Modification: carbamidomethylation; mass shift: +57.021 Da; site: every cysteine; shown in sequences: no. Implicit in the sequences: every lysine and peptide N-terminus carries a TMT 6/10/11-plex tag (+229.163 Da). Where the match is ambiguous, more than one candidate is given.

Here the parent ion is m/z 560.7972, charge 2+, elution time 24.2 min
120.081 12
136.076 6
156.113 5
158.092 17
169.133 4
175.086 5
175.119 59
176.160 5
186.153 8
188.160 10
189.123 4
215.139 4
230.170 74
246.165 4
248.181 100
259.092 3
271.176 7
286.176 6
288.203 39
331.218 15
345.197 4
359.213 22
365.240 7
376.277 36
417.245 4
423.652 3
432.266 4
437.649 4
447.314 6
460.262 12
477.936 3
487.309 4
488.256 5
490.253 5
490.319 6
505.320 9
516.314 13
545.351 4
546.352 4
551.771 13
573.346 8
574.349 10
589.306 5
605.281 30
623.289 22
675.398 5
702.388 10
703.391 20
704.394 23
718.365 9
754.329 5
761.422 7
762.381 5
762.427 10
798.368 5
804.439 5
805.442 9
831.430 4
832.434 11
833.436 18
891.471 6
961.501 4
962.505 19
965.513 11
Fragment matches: y1+ +R (175.119); y4+ +IVE (516.314); y6+ +MD (762.381); b1+ +E (359.213); b2+ +M (490.253); b3+ +D (605.281); b4+ +I (718.365); y1-NH3+ (158.092); a1+ (331.218); tag ion (230.170)
Interpretation: EMDIVER
ID confidence: favoured
Not ruled out: EDMIIDR - outside chance

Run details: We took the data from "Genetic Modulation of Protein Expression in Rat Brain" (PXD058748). Source species: Rattus norvegicus. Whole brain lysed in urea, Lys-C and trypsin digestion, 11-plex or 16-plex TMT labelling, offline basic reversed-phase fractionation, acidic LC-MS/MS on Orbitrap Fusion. Conditions of this sample: material: whole brain. The proteins were cleaved with trypsin. Fragmentation: HCD; instrument: Orbitrap Fusion.